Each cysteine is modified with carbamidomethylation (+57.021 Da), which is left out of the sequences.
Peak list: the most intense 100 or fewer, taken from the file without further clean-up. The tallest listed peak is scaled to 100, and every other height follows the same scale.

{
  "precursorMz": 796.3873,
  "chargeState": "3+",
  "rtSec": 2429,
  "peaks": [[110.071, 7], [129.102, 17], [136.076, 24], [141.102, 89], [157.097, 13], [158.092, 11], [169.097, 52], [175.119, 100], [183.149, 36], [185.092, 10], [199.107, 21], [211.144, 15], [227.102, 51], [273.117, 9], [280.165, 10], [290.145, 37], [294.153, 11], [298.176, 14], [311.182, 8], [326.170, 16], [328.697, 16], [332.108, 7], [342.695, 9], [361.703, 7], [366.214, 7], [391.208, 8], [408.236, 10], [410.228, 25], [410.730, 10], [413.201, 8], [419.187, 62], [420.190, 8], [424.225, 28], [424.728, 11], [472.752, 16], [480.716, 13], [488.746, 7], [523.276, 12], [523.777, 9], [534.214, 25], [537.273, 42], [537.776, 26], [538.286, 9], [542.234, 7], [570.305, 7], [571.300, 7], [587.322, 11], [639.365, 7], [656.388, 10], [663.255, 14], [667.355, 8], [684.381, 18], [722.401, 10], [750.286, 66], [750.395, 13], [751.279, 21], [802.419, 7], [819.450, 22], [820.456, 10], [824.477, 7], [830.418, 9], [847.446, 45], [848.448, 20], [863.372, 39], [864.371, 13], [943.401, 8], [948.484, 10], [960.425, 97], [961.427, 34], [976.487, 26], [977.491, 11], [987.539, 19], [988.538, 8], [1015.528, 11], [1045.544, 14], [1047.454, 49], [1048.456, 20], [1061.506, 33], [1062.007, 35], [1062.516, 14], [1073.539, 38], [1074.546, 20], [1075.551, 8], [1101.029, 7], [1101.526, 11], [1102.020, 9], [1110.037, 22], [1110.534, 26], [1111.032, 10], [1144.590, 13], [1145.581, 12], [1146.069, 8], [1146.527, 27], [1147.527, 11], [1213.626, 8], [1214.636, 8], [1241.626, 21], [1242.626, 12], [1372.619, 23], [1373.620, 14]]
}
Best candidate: PAPPGRYLYPEVSPLSEDEDR (secure, 99%)
Modifications: none
Elemental formula: C106H159N27O36
Precursor mass error: -1.7 ppm
Order not shown by the fragments: P1-A2, P4-Y9, P10-E11
Matched peaks:
136.076 immonium Y
141.102 a2
157.097 internal SP-CO
158.092 y1-NH3
169.097 b2
175.119 y1
183.149 internal PL-CO
185.092 internal SP
199.107 internal PE-CO
211.144 internal PL
227.102 internal PE
273.117 y2-NH3
280.165 internal SPL-H2O
290.145 y2
298.176 internal SPL
311.182 internal PGR
326.170 internal PEV
332.108 internal SED
408.236 internal PPGR
413.201 internal PEVS
419.187 y3
420.190 y3 isotope
480.716 y8^2+
534.214 y4
537.273 internal YLYP
571.300 internal PPGRY
663.255 y5
684.381 internal PPGRYL
750.286 y6
750.395 internal PGRYLY
863.372 y7
864.371 y7 isotope
943.401 y8-NH3
960.425 y8
961.427 y8 isotope
987.539 a9
988.538 a9 isotope
1015.528 b9
1047.454 y9
1048.456 y9 isotope
1061.506 y18^2+
1062.007 y18^2+ isotope
1062.516 y18^2+ 2nd isotope
1101.029 y19-H2O^2+
1101.526 y19-NH3^2+
1102.020 y19-NH3^2+ isotope
1110.037 y19^2+
1110.534 y19^2+ isotope
1111.032 y19^2+ 2nd isotope
1146.527 y10
1147.527 y10 isotope
1213.626 a11
1214.636 a11 isotope
1241.626 b11
1242.626 b11 isotope
1372.619 y12
1373.620 y12 isotope

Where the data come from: Experimental condition: run type: standard. Fragmentation type: HCD. These are synthetic peptides, not a digest.